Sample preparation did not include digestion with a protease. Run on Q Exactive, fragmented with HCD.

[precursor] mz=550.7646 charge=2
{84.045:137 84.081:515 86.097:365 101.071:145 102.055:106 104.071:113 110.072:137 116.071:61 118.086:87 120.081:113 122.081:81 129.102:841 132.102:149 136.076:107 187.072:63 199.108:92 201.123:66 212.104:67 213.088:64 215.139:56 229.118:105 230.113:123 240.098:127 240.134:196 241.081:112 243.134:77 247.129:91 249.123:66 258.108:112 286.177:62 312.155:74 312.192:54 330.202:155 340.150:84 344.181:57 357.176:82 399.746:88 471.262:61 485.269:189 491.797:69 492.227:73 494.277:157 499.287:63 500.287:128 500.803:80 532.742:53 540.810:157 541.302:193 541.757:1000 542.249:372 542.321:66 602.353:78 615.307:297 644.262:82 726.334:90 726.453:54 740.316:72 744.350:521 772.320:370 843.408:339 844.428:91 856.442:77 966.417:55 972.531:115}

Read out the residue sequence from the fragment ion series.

At charge 2+, a precursor m/z of 550.7646 gives a neutral mass of 1099.515 Da.

Take water plus a proton (19.018) as the start and read the y series from the C-terminus:
y1 118.086: +99.068 = V
y2 247.129: +129.043 = E
y3 344.181: +97.052 = P
y4 500.287: +156.106 = R
y5 615.307: +115.020 = D
y6 744.350: +129.043 = E
Delta (MH+ - last y): 356.17 = a stretch of undetermined residues

The b series goes from the N-terminus, and its starting value is a proton (1.007):
b2 258.108: +257.101 = a gap that could be A + W, or E + Q
b3 357.176: +99.068 = V

Putting the steps together: [gap 257.101]VEDRPEV. This is not a full sequence.

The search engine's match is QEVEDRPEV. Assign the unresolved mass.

257.101 = QE (calculated 257.101)
Calculated mass 1099.515 Da; observed 1099.515 Da.

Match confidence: high, 99%
Fragment annotation: imm. E-H2O (84.05), a1 (101.07), imm. E (102.06), y1 (118.09), y2-H2O (229.12), a2 (230.11), b2-H2O (240.10), b2-NH3 (241.08), y2 (247.13), b2 (258.11), b3-NH3 (340.15), y3 (344.18), b3 (357.18), b8²⁺ (492.23), y4 (500.29), parent-H2O²⁺ (541.76), parent-NH3²⁺ (542.25), y5 (615.31), y6-H2O (726.33), b6-NH3 (740.32), y6 (744.35), b8-NH3 (966.42)
Apparently also in the isolation window: KELQKVQDI [z=2] - y1 (132.10), b4 (499.29), y5 (602.35), b6 (726.45), y8 (972.53)